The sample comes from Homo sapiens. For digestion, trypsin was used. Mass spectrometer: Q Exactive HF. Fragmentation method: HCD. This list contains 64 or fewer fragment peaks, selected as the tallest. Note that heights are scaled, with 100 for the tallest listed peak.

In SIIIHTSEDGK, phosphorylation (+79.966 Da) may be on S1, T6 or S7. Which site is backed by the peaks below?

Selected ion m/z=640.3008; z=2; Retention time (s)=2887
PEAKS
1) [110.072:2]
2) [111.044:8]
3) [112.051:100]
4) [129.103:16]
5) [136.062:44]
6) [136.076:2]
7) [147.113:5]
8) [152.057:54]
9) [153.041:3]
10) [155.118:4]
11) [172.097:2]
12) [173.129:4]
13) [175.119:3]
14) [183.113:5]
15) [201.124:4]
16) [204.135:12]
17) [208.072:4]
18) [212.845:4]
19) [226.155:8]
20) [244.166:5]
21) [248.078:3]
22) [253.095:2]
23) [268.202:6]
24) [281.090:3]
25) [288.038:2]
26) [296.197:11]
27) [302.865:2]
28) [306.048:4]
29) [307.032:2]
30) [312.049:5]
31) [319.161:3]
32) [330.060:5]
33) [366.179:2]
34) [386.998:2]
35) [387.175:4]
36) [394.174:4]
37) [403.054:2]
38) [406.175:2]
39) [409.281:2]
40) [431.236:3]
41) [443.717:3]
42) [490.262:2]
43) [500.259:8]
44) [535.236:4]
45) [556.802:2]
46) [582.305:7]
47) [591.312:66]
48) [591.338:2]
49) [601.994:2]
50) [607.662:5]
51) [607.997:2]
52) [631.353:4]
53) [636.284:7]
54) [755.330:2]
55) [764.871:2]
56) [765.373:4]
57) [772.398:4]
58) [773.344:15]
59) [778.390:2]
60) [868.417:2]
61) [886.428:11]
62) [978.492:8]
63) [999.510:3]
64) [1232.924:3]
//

Putting the modification on S1 matches y9^2 at 500.259, y7 at 773.344 and y8 at 886.428; putting it on T6 does not. The modification must be on S1, not on S7, to fit y9^2 at 500.259, y7 at 773.344 and y8 at 886.428. Modified at S1: S(+79.97)IIIHTSEDGK.

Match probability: 0.99
Peak assignments:
- 147.113: y1
- 204.135: y2
- 319.161: y3
- 535.236: y5
- 636.284: y6
- 773.344: y7
- 387.175: y7^2
- 886.428: y8
- 443.717: y8^2
- 999.510: y9
- 500.259: y9^2
- 556.802: y10^2
- 281.090: b2
- 394.174: b3
- 129.103: y1-H2O
- 755.330: y7-H2O
- 868.417: y8-H2O
- 183.113: b2-H3PO4
- 296.197: b3-H3PO4
- 409.281: b4-H3PO4
- 978.492: b9-H3PO4
- 253.095: a2
- 366.179: a3
- 591.312: precursor-H3PO4^2
- 110.072: imm H